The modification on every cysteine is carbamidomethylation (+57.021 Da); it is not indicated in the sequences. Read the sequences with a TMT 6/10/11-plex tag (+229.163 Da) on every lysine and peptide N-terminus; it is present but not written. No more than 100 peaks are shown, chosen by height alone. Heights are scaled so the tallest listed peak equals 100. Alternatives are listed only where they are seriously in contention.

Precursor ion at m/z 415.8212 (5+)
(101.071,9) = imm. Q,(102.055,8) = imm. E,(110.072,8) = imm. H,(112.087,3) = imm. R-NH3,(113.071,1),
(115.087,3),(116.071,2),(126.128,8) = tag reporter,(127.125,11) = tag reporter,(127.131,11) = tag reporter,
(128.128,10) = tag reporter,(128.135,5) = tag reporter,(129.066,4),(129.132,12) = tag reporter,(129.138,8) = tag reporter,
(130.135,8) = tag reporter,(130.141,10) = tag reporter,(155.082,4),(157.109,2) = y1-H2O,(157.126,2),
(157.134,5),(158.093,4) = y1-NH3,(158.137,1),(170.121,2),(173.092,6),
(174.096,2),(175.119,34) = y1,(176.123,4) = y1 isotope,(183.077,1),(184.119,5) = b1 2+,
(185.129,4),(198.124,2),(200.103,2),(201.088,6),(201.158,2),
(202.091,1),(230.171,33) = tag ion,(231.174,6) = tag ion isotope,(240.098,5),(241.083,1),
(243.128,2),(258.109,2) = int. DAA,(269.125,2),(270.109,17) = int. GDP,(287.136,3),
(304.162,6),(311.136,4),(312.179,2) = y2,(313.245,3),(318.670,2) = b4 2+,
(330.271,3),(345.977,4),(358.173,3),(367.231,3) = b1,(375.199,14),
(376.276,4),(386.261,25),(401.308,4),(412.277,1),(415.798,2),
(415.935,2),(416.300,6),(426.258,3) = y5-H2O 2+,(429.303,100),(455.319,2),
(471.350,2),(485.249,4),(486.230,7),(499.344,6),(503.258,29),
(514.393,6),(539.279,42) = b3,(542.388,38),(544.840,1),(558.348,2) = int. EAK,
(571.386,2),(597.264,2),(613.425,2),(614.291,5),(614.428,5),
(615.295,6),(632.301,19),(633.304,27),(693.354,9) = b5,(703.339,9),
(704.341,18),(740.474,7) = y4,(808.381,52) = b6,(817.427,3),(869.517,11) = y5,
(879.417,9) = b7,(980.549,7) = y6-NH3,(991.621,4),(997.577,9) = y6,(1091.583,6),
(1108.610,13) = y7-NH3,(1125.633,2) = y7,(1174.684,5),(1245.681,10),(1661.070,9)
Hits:
  HGDPGDAAQQEAKHR | 99%
Mods: only the fixed ones
Formula: C81[13C]8H141N27[15N]2O28
Mass error: -0.7 ppm
Share of listed intensity explained: 45%
Bonds covered: 12 of 14
From protein: Programmed cell death protein 5 (PDCD5, O14737)
Organism: Homo sapiens
Precursor neutral mass: 2074.070 Da
Stretches of unproven order: G2-D3, A12-K13

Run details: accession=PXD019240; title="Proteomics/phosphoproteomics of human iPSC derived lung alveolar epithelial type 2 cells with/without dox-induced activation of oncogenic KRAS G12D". The sample was sourced from Homo sapiens. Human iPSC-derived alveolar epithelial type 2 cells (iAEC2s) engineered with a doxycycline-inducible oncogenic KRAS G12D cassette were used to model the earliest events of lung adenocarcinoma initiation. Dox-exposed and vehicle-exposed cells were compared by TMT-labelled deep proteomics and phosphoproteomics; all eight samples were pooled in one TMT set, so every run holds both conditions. Sample conditions: strain: iPSC line with NKX2-1 GFP and SFTPC tdTomato reporters; material: iPSC-derived alveolar epithelial type 2 cells; genotype: doxycycline-inducible KRAS G12D in AAVS1; extract: whole proteome; tmt mix: doxycycline vs vehicle. The protein sample was treated with trypsin for digestion. Spectra from Q Exactive HF-X. Fragment m/z values are singly charged equivalents where a charge could be assigned, and as recorded otherwise.